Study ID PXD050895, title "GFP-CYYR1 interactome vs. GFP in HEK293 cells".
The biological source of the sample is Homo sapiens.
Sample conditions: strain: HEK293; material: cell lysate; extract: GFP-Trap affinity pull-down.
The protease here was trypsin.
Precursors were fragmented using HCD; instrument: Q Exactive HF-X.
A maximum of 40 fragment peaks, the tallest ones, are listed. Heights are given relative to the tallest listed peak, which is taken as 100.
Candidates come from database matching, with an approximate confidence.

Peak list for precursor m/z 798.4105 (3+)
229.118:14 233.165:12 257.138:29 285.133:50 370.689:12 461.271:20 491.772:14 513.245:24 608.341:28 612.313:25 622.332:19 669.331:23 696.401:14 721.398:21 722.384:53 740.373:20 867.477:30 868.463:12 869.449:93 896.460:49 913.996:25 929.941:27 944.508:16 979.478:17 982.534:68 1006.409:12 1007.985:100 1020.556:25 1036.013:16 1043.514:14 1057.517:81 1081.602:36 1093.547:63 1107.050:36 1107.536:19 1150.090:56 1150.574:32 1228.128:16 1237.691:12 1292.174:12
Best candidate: YDNLHLEDLFIGNKVNVFSR, 0.60
Neutral mass: 2392.210 Da
Ions assigned: 622.332 = y5; 721.398 = y6; 1020.556 = y9; 944.508 = y16++; 867.477 = y15-NH3++; 1107.050 = y19-NH3++